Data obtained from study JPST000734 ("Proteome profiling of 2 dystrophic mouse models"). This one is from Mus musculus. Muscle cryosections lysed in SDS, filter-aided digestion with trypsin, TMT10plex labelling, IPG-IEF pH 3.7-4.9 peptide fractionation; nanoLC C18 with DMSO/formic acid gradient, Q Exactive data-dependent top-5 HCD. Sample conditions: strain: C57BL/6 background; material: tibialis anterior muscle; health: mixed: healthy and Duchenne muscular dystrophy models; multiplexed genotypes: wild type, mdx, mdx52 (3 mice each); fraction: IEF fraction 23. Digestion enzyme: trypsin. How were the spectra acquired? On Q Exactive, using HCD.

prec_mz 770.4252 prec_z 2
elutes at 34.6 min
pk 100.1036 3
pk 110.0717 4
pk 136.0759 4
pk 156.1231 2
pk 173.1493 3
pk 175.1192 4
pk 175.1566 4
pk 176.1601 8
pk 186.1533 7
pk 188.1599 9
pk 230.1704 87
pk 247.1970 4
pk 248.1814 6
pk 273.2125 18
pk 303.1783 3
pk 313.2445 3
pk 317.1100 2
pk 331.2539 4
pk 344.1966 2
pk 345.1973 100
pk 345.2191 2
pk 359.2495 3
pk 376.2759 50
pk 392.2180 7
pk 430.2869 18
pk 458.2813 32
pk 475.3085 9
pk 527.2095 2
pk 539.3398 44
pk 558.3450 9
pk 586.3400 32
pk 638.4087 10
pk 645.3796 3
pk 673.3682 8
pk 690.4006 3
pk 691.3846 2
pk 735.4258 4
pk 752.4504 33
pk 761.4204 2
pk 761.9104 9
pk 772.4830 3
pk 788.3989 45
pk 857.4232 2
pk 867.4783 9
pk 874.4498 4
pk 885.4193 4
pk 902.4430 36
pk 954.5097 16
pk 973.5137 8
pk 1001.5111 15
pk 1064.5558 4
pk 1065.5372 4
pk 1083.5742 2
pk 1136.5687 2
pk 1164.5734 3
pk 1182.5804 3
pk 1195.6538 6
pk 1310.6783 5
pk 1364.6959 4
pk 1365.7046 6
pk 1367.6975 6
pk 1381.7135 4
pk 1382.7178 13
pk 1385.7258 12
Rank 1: [TMT6plex]-DLQSDNVYK[TMT6plex] (99%)
Formula: C62[13C]8H112N14[15N]2O22
Explained intensity: 78%
Bonds covered: 8 of 8
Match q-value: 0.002
Taxon: Mus musculus
Order taken from the database: none
Annotated peaks:
pk 100.1036 3 (?)
pk 110.0717 4 (?)
pk 136.0759 4 (Imm-Y)
pk 156.1231 2 (?)
pk 173.1493 3 (?)
pk 175.1192 4 (?)
pk 175.1566 4 (?)
pk 176.1601 8 (?)
pk 186.1533 7 (?)
pk 188.1599 9 (?)
pk 230.1704 87 (cleaved tag)
pk 247.1970 4 (?)
pk 248.1814 6 (?)
pk 273.2125 18 (?)
pk 303.1783 3 (?)
pk 313.2445 3 (?)
pk 317.1100 2 (SDN internal)
pk 331.2539 4 (?)
pk 344.1966 2 (?)
pk 345.1973 100 (b1)
pk 345.2191 2 (?)
pk 359.2495 3 (y1-NH3)
pk 376.2759 50 (y1)
pk 392.2180 7 (?)
pk 430.2869 18 (a2)
pk 458.2813 32 (b2)
pk 475.3085 9 (?)
pk 527.2095 2 (?)
pk 539.3398 44 (y2)
pk 558.3450 9 (a3)
pk 586.3400 32 (b3)
pk 638.4087 10 (y3)
pk 645.3796 3 (a4)
pk 673.3682 8 (b4)
pk 690.4006 3 (?)
pk 691.3846 2 (?)
pk 735.4258 4 (y4-NH3)
pk 752.4504 33 (y4)
pk 761.4204 2 (parent-H2O++)
pk 761.9104 9 (parent-NH3++)
pk 772.4830 3 (?)
pk 788.3989 45 (b5)
pk 857.4232 2 (?)
pk 867.4783 9 (y5)
pk 874.4498 4 (a6)
pk 885.4193 4 (b6-NH3)
pk 902.4430 36 (b6)
pk 954.5097 16 (y6)
pk 973.5137 8 (a7)
pk 1001.5111 15 (b7)
pk 1064.5558 4 (y7-H2O)
pk 1065.5372 4 (y7-NH3)
pk 1083.5742 2 (?)
pk 1136.5687 2 (?)
pk 1164.5734 3 (b8)
pk 1182.5804 3 (?)
pk 1195.6538 6 (y8)
pk 1310.6783 5 (?)
pk 1364.6959 4 (?)
pk 1365.7046 6 (?)
pk 1367.6975 6 (?)
pk 1381.7135 4 (?)
pk 1382.7178 13 (?)
pk 1385.7258 12 (?)